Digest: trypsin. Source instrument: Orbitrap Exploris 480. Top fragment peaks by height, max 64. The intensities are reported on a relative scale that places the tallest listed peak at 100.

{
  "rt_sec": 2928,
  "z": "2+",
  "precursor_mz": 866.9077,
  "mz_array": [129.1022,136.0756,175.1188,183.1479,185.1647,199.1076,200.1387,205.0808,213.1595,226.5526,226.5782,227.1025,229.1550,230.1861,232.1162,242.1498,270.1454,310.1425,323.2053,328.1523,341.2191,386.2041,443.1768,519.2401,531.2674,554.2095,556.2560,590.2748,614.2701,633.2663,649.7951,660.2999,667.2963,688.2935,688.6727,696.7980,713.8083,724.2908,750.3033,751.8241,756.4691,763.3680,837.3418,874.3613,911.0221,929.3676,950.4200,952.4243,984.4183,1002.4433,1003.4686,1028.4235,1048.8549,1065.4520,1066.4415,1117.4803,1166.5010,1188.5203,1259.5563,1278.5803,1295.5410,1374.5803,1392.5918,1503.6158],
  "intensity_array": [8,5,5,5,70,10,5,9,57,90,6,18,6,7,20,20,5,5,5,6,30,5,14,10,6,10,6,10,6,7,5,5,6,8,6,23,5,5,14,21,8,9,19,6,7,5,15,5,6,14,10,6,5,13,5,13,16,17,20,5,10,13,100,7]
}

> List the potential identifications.
VLQPETDLSC[Carbamidomethyl]AKDAAD [confident, 99%]

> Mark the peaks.
205.08 y2, 519.24 y5, 590.27 y6, 750.30 y7, 837.34 y8, 950.42 y9, 1065.45 y10, 1166.50 y11, 1295.54 y12, 1392.59 y13, 696.80 y13++, 213.16 b2, 341.22 b3, 1374.58 y13-H2O, 688.29 y13-NH3++, 1503.62 y14-NH3, 751.82 y14-H2O++, 323.21 b3-H2O, 185.16 a2, 199.11 int(PE-CO), 200.14 int(AK), 227.10 int(PE), 242.15 int(LQ), 328.15 int(PET), 386.20 int(AKDA), 443.18 int(PETD)

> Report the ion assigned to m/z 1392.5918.
At m/z 1392.5918: y13, corresponding to the last 13 residues (PETDLSCAKDAAD), charge 1+.

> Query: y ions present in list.
y2, y5, y6, y7, y8, y9, y10, y11, y12 and y13.

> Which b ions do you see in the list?
b2 and b3.